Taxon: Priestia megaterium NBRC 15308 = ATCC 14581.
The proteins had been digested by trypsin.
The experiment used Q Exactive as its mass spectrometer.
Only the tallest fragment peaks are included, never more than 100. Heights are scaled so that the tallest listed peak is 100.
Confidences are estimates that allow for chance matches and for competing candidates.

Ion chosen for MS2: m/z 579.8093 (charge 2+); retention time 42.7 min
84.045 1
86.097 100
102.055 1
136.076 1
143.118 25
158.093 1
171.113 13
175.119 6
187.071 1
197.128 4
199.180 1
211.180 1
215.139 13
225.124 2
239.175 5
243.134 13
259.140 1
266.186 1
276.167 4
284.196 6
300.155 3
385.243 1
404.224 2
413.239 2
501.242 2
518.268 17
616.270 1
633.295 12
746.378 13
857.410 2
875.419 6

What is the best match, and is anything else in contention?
{"GLIEIDNQTR": "secure"}

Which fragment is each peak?
imm L/I = 86.10 | a2 = 143.12 | y4 = 518.27 | int IE-CO = 215.14 | b2 = 171.11 | int IE = 243.13 | y6 = 746.38 | y5 = 633.30 | b3 = 284.20 | y7 = 875.42 | y1 = 175.12 | y2 = 276.17 | y7-H2O = 857.41 | y3 = 404.22 | int IE-H2O = 225.12 | b4 = 413.24 | y4-NH3 = 501.24 | y5-NH3 = 616.27 | imm E = 102.06 | imm E-H2O = 84.05 | y1-NH3 = 158.09 | a4 = 385.24 | y2-NH3 = 259.14 | b3-H2O = 266.19

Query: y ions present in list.
y1, y2, y3, y4, y5, y6 and y7.

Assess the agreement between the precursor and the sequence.
The calculated m/z is 579.8093, so the error is 0.0 ppm.

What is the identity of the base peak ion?
m/z 86.097, ion imm L/I, the immonium ion of leucine or isoleucine.